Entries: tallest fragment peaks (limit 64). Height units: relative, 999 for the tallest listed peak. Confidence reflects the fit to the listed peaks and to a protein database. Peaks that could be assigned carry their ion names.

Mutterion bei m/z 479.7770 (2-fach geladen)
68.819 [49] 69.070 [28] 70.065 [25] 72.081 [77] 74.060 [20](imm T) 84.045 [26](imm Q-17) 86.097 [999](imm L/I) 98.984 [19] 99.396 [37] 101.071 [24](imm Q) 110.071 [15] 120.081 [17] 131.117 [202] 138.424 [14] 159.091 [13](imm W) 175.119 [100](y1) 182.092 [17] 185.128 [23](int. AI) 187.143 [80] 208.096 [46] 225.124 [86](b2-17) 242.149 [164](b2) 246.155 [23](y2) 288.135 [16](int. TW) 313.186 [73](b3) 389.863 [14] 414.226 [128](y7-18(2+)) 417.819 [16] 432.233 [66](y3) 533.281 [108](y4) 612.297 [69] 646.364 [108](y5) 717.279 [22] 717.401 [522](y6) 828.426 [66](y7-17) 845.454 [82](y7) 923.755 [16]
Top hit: IQAITWAR
Reliability: 99%
Modifications: none; Elemental formula: C44H71N13O11; Mass error: -0.2 ppm; Intensity explained: 78%; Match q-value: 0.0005

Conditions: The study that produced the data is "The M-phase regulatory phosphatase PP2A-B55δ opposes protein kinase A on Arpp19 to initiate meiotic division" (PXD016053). Species: Xenopus laevis. Peptides were generated by digestion with trypsin. Source instrument: Q Exactive Plus.